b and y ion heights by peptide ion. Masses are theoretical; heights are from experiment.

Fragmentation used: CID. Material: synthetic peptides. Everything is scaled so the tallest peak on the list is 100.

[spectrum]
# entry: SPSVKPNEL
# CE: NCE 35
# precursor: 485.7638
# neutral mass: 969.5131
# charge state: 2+
Peak m/z           Relative intensity annotation
185.0921           36                 b2
261.1445           2                  y2
272.1241           5                  b3
350.2054           7                  y6++
355.6952           6                  b7++
371.1925           15                 b4
375.1874           2                  y3
393.7214           15                 y7++
420.2165           100                b8++
442.2478           55                 y8++
472.2402           21                 y4
499.2875           6                  b5
596.3402           3                  b6
600.3351           42                 y5
699.4036           15                 y6
710.3832           15                 b7
786.4356           49                 y7
839.4258           30                 b8

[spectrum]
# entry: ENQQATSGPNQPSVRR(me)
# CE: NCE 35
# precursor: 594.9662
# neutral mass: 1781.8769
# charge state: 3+
Peak m/z           Relative intensity annotation
189.1346           2                  y1
244.0928           2                  b2
314.6981           12                 y5++
372.1514           2                  b3
378.7274           5                  y6++
435.7488           1                  y7++
484.2752           13                 y8++
500.2100           3                  b4
512.7859           42                 y9++
531.3362           10                 y4
556.3020           47                 y10++
571.2471           9                  b5
606.8258           100                y11++
628.3889           2                  y5
642.3444           63                 y12++
706.3737           36                 y13++
759.3268           2                  b7
770.4030           11                 y14++
816.3483           2                  b8
870.4904           1                  y7
913.4010           2                  b9

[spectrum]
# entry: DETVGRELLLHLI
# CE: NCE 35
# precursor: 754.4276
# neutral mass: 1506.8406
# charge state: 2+
Peak m/z           Relative intensity annotation
346.1245           2                  b3
382.2449           9                  y3
495.3289           4                  y4
507.2667           2                  b9++
563.8088           2                  b10++
608.4130           2                  y5
632.3928           100                y11++
688.8802           73                 b12++
696.9141           12                 y12++
721.4971           1                  y6
787.3581           2                  b7
900.4421           6                  b8
1013.5262          20                 b9
1063.6622          2                  y9
1126.6102          63                 b10
1263.6692          4                  b11

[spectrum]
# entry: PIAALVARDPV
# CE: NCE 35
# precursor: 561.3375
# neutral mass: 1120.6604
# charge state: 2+
Peak m/z           Relative intensity annotation
211.1441           18                 b2
215.1390           36                 y2
282.1812           26                 b3
328.6899           4                  y6++
330.1660           19                 y3
353.2183           49                 b4
385.2320           3                  y7++
396.7581           6                  b8++
420.7505           5                  y8++
454.2716           26                 b9++
456.2691           10                 y9++
466.3024           74                 b5
486.2671           45                 y4
502.7980           37                 b10++
512.8111           26                 y10++
557.3042           4                  y5
636.4079           20                 b7
656.3726           100                y6
769.4567           60                 y7
792.5090           49                 b8
840.4938           28                 y8
907.5359           73                 b9
911.5309           77                 y9
1004.5887          2                  b10
1024.6150          2                  y10

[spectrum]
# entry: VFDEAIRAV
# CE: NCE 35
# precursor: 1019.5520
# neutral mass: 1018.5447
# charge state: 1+
Peak m/z           Relative intensity annotation
345.2245           1                  y3
362.1711           2                  b3
458.3085           2                  y4
529.3456           26                 y5
562.2507           6                  b5
658.3882           100                y6
675.3348           4                  b6
773.4152           8                  y7
831.4359           34                 b7
902.4730           17                 b8
920.4836           59                 y8

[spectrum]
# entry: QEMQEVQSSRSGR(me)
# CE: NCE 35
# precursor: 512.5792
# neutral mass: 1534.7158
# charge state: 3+
Peak m/z           Relative intensity annotation
167.0977           1                  y3++
189.1346           2                  y1
245.1482           4                  y4++
246.1561           2                  y2
258.1085           11                 b2
288.6642           4                  y5++
332.1803           40                 y6++
333.1881           4                  y3
389.1489           14                 b3
396.2096           92                 y7++
445.7438           100                y8++
489.2892           8                  y4
510.2651           2                  y9++
574.2944           63                 y10++
576.3212           4                  y5
639.8146           58                 y11++
646.2501           11                 b5
663.3533           3                  y6
674.3015           9                  b12++
704.3359           7                  y12++
745.3185           1                  b6

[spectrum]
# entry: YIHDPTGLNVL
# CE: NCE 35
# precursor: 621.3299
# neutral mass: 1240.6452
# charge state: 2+
Peak m/z           Relative intensity annotation
231.1703           3                  y2
345.2133           2                  y3
414.2136           2                  b3
449.2269           1                  b8++
506.2484           21                 b9++
529.2405           5                  b4
555.7825           100                b10++
713.4192           3                  y7
727.3409           4                  b6
784.3624           2                  b7
828.4462           1                  y8
897.4465           13                 b8
965.5051           1                  y9
1011.4894          13                 b9
1110.5579          2                  b10

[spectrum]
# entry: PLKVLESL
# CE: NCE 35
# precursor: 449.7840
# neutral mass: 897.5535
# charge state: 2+
Peak m/z           Relative intensity annotation
132.1019           7                  y1
211.1441           27                 b2
219.1339           52                 y2
219.6574           3                  b4++
339.2391           20                 b3
340.7207           7                  b6++
348.1765           14                 y3
384.2367           59                 b7++
438.3075           17                 b4
461.2606           3                  y4
551.3915           33                 b5
560.3290           10                 y5
680.4341           68                 b6
688.4240           100                y6
767.4662           25                 b7
801.5081           33                 y7

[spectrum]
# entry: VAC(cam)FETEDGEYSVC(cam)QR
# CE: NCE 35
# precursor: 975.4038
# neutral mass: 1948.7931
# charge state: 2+
Peak m/z           Relative intensity annotation
303.1775           5                  y2
331.1435           4                  b3
463.2082           98                 y3
478.2119           3                  b4
562.2766           33                 y4
607.2545           12                 b5
649.3086           100                y5
672.2803           2                  y11++
708.3021           4                  b6
810.3358           5                  y13++
812.3719           84                 y6
837.3447           16                 b7
890.3511           32                 y14++
925.8696           2                  y15++
941.4146           12                 y7
952.3717           31                 b8
998.4360           52                 y8
1009.3931          4                  b9
1113.4629          55                 y9
1138.4358          37                 b10
1242.5055          29                 y10
1301.4990          48                 b11
1343.5532          46                 y11
1388.5311          12                 b12
1472.5958          17                 y12
1487.5995          27                 b13
1619.6642          9                  y13
1647.6301          5                  b14
1775.6887          5                  b15

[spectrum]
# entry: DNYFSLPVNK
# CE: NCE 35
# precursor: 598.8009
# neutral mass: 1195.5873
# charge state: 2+
Peak m/z           Relative intensity annotation
261.1557           4                  y2
457.2769           100                y4
541.2875           1                  y9++
570.3610           37                 y5
627.2409           15                 b5
740.3250           38                 b6
936.4462           3                  b8
1050.4891          3                  b9